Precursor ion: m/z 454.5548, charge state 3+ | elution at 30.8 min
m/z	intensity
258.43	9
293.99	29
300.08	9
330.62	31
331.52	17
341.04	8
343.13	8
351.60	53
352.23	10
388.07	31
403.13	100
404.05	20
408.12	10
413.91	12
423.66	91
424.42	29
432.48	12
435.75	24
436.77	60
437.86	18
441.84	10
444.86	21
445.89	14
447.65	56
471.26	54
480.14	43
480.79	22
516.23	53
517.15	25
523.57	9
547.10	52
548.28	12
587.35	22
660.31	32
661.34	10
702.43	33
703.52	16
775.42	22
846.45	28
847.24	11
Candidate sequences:
1. AM(ox)QEAIDAINNR (prob. 0.90)
Mods: oxidation on M2; Formula: C54H92N18O21S; Precursor error: +1.5 ppm; Explained intensity: 63%; Taxon: Mus musculus; Observed mass: 1360.643 Da
Peak assignments:
403.13,y3 +NNR
516.23,y4 +I
587.35,y5 +A
702.43,y6 +D
351.60,y6^2+
408.12,y7^2+ +I
547.10,b5
660.31,b6 +I
330.62,b6^2+
775.42,b7 +D
388.07,b7^2+
846.45,b8 +A
423.66,b8^2+
480.14,b9^2+ +I
471.26,b9-H2O^2+
404.05,y3 isotope
548.28,b5 isotope
661.34,b6 isotope
703.52,y6 isotope

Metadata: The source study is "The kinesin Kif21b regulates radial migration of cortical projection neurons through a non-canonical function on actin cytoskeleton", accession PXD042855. The sample originates from Mus musculus. The sample: material: brain cortex; time: embryonic day 18. Digestion of the proteins employed trypsin. Fragment spectra were generated by CID and measured on Orbitrap Exploris 480. Fragment masses are of low resolution, good to about 0.5 m/z.